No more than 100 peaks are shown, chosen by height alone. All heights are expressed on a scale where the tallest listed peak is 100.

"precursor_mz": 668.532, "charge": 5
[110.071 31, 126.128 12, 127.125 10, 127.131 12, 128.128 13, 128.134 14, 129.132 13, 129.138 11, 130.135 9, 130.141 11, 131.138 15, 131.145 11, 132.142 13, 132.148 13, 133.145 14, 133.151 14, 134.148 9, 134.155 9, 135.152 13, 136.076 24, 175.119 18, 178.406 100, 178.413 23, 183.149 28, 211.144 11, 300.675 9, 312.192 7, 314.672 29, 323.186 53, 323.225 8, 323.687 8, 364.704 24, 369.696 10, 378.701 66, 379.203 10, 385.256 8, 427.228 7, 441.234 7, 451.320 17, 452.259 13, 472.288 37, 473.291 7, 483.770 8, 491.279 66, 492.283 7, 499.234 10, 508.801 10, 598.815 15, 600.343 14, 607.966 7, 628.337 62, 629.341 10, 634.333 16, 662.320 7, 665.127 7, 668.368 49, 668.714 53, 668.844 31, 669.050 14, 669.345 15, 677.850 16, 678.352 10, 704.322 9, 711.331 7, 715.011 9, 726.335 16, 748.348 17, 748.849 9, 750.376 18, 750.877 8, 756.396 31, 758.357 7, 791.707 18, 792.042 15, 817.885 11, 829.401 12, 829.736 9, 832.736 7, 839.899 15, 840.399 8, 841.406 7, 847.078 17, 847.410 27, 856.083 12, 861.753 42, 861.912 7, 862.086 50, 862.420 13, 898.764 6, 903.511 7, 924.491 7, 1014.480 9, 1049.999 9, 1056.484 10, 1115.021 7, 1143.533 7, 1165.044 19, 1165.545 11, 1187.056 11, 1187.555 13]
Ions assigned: 175.119 (y1 +R), 385.256 (y3 +PL), 472.288 (y4 +S), 748.348 (y13^2), 861.912 (y15^2 +NL), 1187.056 (y21^2), 491.279 (b2 +[TMTpro]-AD), 628.337 (b3 +H), 314.672 (b3^2), 756.396 (b4 +Q), 378.701 (b4^2), 427.228 (b5^2 +P), 483.770 (b6^2 +L), 598.815 (b8^2 +TE), 634.333 (b9^2 +A), 677.850 (b10^2 +S), 369.696 (b4-18^2), 750.376 (b11-18^2), 600.343 (a3), 665.127 (parent-17^5), 183.149 (internal-PL-28), 211.144 (internal-PL), 312.192 (internal-PLT), 441.234 (internal-PLTE), 110.071 (Imm-H), 136.076 (Imm-Y), 126.128 (tag reporter), 127.125 (tag reporter), 127.131 (tag reporter), 128.128 (tag reporter), 128.134 (tag reporter), 129.132 (tag reporter), 129.138 (tag reporter), 130.135 (tag reporter), 130.141 (tag reporter), 131.138 (tag reporter), 131.145 (tag reporter), 132.142 (tag reporter), 132.148 (tag reporter), 133.145 (tag reporter), 133.151 (tag reporter), 134.148 (tag reporter), 134.155 (tag reporter), 135.152 (tag reporter), 379.203 (b4^2 iso1), 473.291 (y4 iso1), 492.283 (b2 iso1), 629.341 (b3 iso1), 678.352 (b10^2 iso1), 748.849 (y13^2 iso1), 750.877 (b11-18^2 iso1), 862.420 (y15^2 iso1), 1187.555 (y21^2 iso1)
First choice: [TMTpro]-ADHQPLTEASYVNLPTIALC[Carbamidomethyl]NTDSPLR with a calcium ion in place of two protons (+37.947 Da) (unlocalised) (confidence 0.90)
Neutral mass: 3337.624 Da

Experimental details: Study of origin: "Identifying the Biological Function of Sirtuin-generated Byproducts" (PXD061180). Sample origin: Homo sapiens. Experimental condition: strain: HCT116; material: cell lysate; extract: soluble fraction after 48-58 °C heat gradient; multiplexed treatments: water control, O-acetyl-ADP-ribose, ADP-ribose, nicotinamide, NAD, AMP (1 mM each). Digestion protease: trypsin. Instrument and fragmentation method: Orbitrap Fusion Lumos, HCD.